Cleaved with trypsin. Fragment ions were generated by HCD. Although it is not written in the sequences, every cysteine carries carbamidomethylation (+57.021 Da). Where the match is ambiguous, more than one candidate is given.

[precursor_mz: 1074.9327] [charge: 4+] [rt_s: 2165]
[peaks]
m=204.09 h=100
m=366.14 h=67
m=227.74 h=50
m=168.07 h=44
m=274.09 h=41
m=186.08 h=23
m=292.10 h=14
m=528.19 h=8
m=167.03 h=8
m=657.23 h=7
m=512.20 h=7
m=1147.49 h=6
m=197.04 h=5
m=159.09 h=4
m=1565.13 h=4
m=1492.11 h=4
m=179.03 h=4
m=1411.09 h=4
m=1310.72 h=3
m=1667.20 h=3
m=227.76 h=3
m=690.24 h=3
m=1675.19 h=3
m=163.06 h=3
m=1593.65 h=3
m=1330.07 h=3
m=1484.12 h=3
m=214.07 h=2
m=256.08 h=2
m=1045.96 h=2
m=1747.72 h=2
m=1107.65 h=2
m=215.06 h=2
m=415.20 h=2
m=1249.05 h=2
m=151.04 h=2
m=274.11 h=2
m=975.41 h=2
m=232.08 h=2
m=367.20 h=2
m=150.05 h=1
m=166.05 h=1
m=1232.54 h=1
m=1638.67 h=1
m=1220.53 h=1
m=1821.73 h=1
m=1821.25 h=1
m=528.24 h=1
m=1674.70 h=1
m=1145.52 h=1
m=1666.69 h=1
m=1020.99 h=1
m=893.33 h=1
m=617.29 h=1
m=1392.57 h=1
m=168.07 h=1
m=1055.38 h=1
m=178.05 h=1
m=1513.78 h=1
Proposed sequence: LDWLGNCSGLNDESYGYK carrying about 2206 Da of N-glycan of unsettled composition (0.90)
Peaks accounted for: 367.20 (y3); 617.29 (y5); 975.41 (y8); 1145.52 (y10); 1232.54 (y11); 1392.57 (y12); 415.20 (b3); 168.07 (oxonium HexNAc-2H2O); 186.08 (oxonium HexNAc-H2O); 204.09 (oxonium HexNAc); 274.09 (oxonium NeuAc-H2O); 292.10 (oxonium NeuAc); 366.14 (oxonium HexHexNAc); 512.20 (oxonium HexHexNAcFuc); 528.19 (oxonium Hex2HexNAc); 657.23 (oxonium HexHexNAcNeuAc); 1045.96 (Y0(2+)); 1147.49 (Y1(2+)); 1220.53 (Y1+Fuc(2+)); 1249.05 (Y2(2+)); 1330.07 (Y3(2+)); 1411.09 (Y4(2+)); 1492.11 (Y5(2+)); 159.09 (immonium W)